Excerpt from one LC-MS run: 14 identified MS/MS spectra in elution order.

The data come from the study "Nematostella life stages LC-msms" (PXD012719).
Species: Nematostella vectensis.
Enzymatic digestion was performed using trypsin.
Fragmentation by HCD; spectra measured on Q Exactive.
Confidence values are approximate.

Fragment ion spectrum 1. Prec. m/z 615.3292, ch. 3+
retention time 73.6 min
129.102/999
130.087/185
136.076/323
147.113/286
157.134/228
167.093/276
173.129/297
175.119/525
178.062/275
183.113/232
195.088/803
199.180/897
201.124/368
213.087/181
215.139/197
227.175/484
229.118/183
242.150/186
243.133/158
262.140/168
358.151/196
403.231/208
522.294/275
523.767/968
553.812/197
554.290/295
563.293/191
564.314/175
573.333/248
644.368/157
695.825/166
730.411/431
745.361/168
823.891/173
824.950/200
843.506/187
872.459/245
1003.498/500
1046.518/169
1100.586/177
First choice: GHYTVGKEQIDIVLDR as its M+1 isotope
Conf.: 0.90
Elemental formula: C81H131N23O26 | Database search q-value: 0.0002 | Stretches of unproven order: G1-H2, T4-K7, E8-I10, D11-V13, L14-D15
Peak identities:
175.119	y1
403.231	y3
730.411	y6
1100.586	y9
824.950	y14++
195.088	b2
358.151	b3
167.093	a2
136.076	imm(Y)

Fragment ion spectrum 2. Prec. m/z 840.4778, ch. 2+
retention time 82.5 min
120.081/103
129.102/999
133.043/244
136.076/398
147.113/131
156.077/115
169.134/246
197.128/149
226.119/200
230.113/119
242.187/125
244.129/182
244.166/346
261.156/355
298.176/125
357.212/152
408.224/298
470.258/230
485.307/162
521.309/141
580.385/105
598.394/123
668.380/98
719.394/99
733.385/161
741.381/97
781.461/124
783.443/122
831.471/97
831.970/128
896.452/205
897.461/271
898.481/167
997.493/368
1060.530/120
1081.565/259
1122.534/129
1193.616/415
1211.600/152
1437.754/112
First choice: IKDKLGQDLFLFNK as its M+1 isotope
Conf.: 0.99
Elemental formula: C79H127N19O21 | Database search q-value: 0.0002 | Stretches of unproven order: G6-D8
Peak identities:
147.113	y1
261.156	y2
408.224	y3
521.309	y4
668.380	y5
781.461	y6
1081.565	y9
1437.754	y12
719.394	y12++
783.443	y13++
242.187	b2
357.212	b3
485.307	b4
598.394	b5
129.102	y1-H2O
244.129	y2-NH3
580.385	b5-H2O
831.471	precursor-NH3++
120.081	imm(F)
831.970	precursor-NH3++ isotope

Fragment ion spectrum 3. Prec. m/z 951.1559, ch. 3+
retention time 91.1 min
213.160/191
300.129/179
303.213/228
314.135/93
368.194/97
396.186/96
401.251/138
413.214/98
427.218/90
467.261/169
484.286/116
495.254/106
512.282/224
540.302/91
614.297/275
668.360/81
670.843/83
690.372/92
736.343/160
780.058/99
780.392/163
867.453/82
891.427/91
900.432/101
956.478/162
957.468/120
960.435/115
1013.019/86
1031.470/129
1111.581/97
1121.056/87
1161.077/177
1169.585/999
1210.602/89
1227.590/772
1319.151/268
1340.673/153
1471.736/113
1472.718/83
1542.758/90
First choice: LVGGGQPSEILQQAMLPVASHSAC[+57.0215]DRK as its M+2 isotope
Conf.: 0.99
Elemental formula: C120H201N37O39S2 | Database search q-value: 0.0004 | Stretches of unproven order: L1-V2, G3-Q6, S8-E9, L11-Q13, P17-V18, S20-H21, S22-D25, R26-K27
Peak identities:
303.213	y2
736.343	y6
960.435	y8
1031.470	y9
1227.590	y11
614.297	y11++
1340.673	y12
670.843	y12++
1471.736	y13
1542.758	y14
956.478	y17++
1013.019	y18++
1121.056	y20++
1169.585	y21++
1319.151	y25++
213.160	b2
512.282	b6
891.427	y16-NH3++
1161.077	y21-NH3++
495.254	b6-NH3
484.286	a6
300.129	int(GGGQ)
314.135	int(PSE)
427.218	int(PSEI)
540.302	int(PSEIL)
668.360	int(PSEILQ)

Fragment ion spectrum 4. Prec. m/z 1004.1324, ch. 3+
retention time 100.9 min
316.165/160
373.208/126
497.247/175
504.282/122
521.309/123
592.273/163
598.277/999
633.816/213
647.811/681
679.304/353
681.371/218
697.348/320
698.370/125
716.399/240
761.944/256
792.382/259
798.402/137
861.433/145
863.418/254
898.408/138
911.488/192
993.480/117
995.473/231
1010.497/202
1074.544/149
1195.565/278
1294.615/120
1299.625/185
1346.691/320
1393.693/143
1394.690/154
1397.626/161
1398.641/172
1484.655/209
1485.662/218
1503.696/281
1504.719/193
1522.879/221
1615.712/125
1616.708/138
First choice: SLTGHNHFVSDVVMSSDGQFALSGSWDK as its M+2 isotope
Conf.: 0.90
Elemental formula: C131H194N36O44S | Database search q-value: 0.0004 | Stretches of unproven order: S1-V9, S10-D11, S16-Q19, G24-K28
Peak identities:
592.273	y5
679.304	y6
792.382	y7
863.418	y8
1010.497	y9
1397.626	y13
1484.655	y14
1615.712	y15
993.480	b9
497.247	b9++
1195.565	b11
598.277	b11++
1294.615	b12
647.811	b12++
1393.693	b13
697.348	b13++
898.408	b17-H2O++
1394.690	b13 isotope
1398.641	y13 isotope
1485.662	y14 isotope
1616.708	y15 isotope

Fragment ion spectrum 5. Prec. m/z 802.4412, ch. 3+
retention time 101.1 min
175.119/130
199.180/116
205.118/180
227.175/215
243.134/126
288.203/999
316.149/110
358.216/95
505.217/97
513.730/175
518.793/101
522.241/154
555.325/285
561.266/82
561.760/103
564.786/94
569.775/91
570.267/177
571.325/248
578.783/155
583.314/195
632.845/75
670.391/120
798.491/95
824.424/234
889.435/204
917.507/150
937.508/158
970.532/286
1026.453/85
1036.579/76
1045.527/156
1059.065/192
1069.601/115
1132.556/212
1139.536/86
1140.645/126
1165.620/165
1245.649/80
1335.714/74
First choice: ARDLVPGDIVEVAVGDKVPADIR as its M+1 isotope
Conf.: 0.99
Elemental formula: C105H178N30O34 | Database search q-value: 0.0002 | Stretches of unproven order: A1-V5, P6-D8, G15-D16, P19-D21
Peak identities:
175.119	y1
288.203	y2
571.325	y5
670.391	y6
798.491	y7
970.532	y9
1069.601	y10
1140.645	y11
555.325	b5
824.424	b8
937.508	b9
1036.579	b10
518.793	b10++
1165.620	b11
583.314	b11++
632.845	b12++
1335.714	b13
917.507	b18++
1059.065	b21++

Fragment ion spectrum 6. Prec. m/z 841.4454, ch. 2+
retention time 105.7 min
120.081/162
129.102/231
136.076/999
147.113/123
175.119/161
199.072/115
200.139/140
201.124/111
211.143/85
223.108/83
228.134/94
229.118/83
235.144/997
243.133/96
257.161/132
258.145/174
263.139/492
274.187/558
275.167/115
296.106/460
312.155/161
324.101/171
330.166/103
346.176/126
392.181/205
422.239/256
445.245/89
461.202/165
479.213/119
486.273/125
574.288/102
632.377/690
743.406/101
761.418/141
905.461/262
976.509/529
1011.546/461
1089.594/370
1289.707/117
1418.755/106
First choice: YVESLLSQEPLFQK as its M+1 isotope
Conf.: 0.99
Elemental formula: C78H121N17O24 | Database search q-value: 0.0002 | Stretches of unproven order: Y1-V2, P10-L11, F12-Q13
Peak identities:
147.113	y1
422.239	y3
632.377	y5
761.418	y6
445.245	y7++
976.509	y8
1089.594	y9
1289.707	y11
1418.755	y12
263.139	b2
392.181	b3
479.213	b4
129.102	y1-H2O
257.161	y2-H2O
258.145	y2-NH3
743.406	y6-H2O
461.202	b4-H2O
574.288	b5-H2O
235.144	a2
201.124	int(SL)
211.143	int(PL)
229.118	int(VE)
312.155	int(ESL-H2O)
330.166	int(ESL)
486.273	int(PLFQ)
120.081	imm(F)
136.076	imm(Y)

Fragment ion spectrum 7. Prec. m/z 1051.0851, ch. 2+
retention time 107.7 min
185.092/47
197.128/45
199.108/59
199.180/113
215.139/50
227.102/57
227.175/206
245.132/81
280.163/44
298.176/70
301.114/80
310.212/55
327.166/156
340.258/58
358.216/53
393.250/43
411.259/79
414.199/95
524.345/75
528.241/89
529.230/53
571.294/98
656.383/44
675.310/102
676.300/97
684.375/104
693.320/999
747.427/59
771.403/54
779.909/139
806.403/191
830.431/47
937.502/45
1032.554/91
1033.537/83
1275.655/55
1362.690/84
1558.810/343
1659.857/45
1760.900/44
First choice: LLLTTPVSGWGLDTEKLEK as its M+1 isotope
Conf.: 0.90
Elemental formula: C96H158N22O30 | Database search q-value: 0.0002 | Stretches of unproven order: P6-V7, G9-W10, G11-D13, T14-K19
Peak identities:
747.427	y6
1032.554	y9
1275.655	y11
1362.690	y12
1558.810	y14
779.909	y14++
1659.857	y15
830.431	y15++
1760.900	y16
937.502	y17++
227.175	b2
340.258	b3
771.403	y14-NH3++
524.345	b5-H2O
199.180	a2
298.176	int(TPV)

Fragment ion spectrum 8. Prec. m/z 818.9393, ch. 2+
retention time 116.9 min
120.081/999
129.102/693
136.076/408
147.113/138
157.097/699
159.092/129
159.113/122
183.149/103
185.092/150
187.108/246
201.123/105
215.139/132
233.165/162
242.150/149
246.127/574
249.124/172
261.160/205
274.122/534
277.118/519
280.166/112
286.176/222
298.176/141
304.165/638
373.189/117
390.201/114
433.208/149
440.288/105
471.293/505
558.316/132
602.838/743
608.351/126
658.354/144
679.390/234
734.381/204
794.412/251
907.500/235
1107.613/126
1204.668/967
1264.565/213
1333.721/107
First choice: [+43.0058]-IFEPSLLDAHPNLK
Conf.: 0.85
Elemental formula: C75H117N19O22 | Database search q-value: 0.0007 | Stretches of unproven order: S5-L6, P11-L13
Peak identities:
147.113	y1
471.293	y4
608.351	y5
679.390	y6
794.412	y7
907.500	y8
1107.613	y10
1204.668	y11
602.838	y11++
1333.721	y12
157.097	b1
304.165	b2
433.208	b3
658.354	y12-H2O++
129.102	a1
185.092	int(PS)
201.123	int(SL)
249.124	int(FE-CO)
277.118	int(FE)
280.166	int(PSL-H2O)
298.176	int(PSL)
120.081	imm(F)

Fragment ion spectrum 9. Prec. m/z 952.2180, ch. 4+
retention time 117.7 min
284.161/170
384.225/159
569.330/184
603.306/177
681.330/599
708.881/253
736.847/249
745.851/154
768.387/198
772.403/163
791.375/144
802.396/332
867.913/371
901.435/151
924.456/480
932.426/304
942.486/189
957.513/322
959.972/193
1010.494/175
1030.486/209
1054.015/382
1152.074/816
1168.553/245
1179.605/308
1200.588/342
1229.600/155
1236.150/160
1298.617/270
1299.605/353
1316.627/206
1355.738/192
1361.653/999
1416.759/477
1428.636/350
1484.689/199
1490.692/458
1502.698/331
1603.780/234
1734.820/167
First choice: LQDYGFHAPTVSWPVSTALMIEPTESESKAELDR as its M+1 isotope
Conf.: 0.90
Elemental formula: C169H258N42O56S | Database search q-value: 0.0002 | Stretches of unproven order: L1-A8, P9-V11, P14-V15, P23-K29, A30-R34
Peak identities:
603.306	y5
1361.653	y12
681.330	y12++
1490.692	y13
745.851	y13++
1603.780	y14
802.396	y14++
1734.820	y15
867.913	y15++
924.456	y16++
959.972	y17++
1010.494	y18++
1054.015	y19++
1152.074	y21++
768.387	y21+++
932.426	b8
1229.600	b11
1316.627	b12
1502.698	b13
736.847	y13-H2O++
1298.617	b12-H2O
1299.605	b12-NH3
1484.689	b13-H2O
791.375	b14-H2O++
284.161	int(PVS)
569.330	int(PVSTAL)

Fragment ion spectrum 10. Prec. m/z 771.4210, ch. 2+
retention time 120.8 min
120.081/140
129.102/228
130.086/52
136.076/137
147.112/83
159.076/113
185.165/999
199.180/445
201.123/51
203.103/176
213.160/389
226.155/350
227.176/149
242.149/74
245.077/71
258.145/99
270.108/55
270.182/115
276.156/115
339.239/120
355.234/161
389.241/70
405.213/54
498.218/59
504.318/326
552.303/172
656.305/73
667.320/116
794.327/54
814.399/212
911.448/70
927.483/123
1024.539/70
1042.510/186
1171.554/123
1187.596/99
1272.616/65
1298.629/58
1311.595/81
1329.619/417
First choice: IIQYLDEYPKLF
Conf.: 0.85
Elemental formula: C76H112N14O20 | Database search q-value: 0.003 | Stretches of unproven order: D6-Y8, P9-F12
Peak identities:
504.318	y4
911.448	y7
1024.539	y8
1187.596	y9
227.176	b2
355.234	b3
1298.629	y10-NH3
199.180	a2
339.239	int(PKL)
405.213	int(IQY)
120.081	imm(F)
136.076	imm(Y)

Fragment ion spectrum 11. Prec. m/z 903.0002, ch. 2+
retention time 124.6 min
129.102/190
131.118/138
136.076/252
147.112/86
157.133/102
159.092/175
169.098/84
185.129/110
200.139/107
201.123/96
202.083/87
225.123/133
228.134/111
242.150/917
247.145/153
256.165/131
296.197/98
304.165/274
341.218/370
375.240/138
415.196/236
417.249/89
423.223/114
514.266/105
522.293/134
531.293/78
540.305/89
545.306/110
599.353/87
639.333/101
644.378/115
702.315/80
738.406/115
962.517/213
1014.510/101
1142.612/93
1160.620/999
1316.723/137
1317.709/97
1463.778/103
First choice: LQVFGVPTPETLVFEK as its M+1 isotope
Conf.: 0.99
Elemental formula: C86H134N18O24 | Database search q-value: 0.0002 | Stretches of unproven order: L1-Q2, P7-T8, P9-L12, F14-E15
Peak identities:
147.112	y1
423.223	y3
522.293	y4
962.517	y8
1160.620	y10
1316.723	y12
1463.778	y13
242.150	b2
341.218	b3
545.306	b5
644.378	b6
129.102	y1-H2O
1142.612	y10-H2O
225.123	b2-NH3
200.139	int(QV-CO)
228.134	int(QV)
247.145	int(VF)
304.165	int(VFG)
540.305	int(PETLV)
639.333	int(PTPETL)

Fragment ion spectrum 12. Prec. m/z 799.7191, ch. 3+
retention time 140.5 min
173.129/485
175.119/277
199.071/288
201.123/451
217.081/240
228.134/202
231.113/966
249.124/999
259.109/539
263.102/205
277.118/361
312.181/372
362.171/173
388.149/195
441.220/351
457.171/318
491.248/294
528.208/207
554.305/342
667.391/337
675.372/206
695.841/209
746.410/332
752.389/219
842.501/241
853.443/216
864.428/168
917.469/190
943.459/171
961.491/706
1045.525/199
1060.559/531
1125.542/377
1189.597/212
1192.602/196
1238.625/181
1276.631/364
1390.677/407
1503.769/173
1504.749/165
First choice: EFESAESLLNSEVYMLLEHR as its M+1 isotope
Conf.: 0.99
Elemental formula: C105H162N26O36S | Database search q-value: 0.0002 | Stretches of unproven order: E1-F2, E3-L8, Y14-M15
Peak identities:
175.119	y1
312.181	y2
441.220	y3
554.305	y4
667.391	y5
961.491	y7
1060.559	y8
1189.597	y9
1276.631	y10
1390.677	y11
695.841	y11++
1503.769	y12
752.389	y12++
277.118	b2
1125.542	y19-NH3++
259.109	b2-H2O
388.149	b3-H2O
249.124	a2
173.129	int(SL-CO)
199.071	int(ES-H2O)
201.123	int(SL)
217.081	int(ES)
228.134	int(LN)

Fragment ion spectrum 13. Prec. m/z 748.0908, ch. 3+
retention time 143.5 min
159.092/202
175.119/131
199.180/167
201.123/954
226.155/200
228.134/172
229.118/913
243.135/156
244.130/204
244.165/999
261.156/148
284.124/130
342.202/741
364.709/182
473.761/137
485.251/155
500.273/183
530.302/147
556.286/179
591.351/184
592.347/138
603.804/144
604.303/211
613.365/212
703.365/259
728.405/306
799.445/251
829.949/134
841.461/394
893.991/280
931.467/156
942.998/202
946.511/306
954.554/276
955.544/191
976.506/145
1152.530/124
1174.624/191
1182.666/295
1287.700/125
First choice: DILIKEEIIDIFAHYALPK as its M+1 isotope
Conf.: 0.99
Elemental formula: C107H169N23O29 | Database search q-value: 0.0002 | Stretches of unproven order: D1-I2, Y15-A16, P18-K19
Peak identities:
244.165	y2
591.351	y5
728.405	y6
364.709	y6++
799.445	y7
946.511	y8
473.761	y8++
530.302	y9++
1174.624	y10
1287.700	y11
829.949	y14++
893.991	y15++
229.118	b2
342.202	b3
841.461	b7
954.554	b8
1182.666	b10
942.998	b16++
226.155	y2-H2O
201.123	a2
243.135	int(EI)
485.251	int(HYAL)
500.273	int(IKEE)

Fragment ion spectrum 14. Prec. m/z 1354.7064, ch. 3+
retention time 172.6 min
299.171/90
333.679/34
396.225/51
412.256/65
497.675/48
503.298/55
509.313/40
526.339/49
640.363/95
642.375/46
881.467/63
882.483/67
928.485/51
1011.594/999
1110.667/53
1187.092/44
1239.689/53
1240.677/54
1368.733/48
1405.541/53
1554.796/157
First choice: IANLLDPGSPFLELSQLAGYELYGEEEVPAGGIITGIGR as its M+3 isotope
Conf.: 0.90
Elemental formula: C184H288N44O59 | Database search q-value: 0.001 | Stretches of unproven order: I1-N3, L5-D6, P7-S9, P10-Y23, G24-E25, P29-I34, T35-R39
Peak identities:
503.298	y5
1011.594	y11
1110.667	y12
1239.689	y13
1368.733	y14
1554.796	y16
299.171	b3
412.256	b4
640.363	b6
881.467	b9
396.225	int(PAGGI)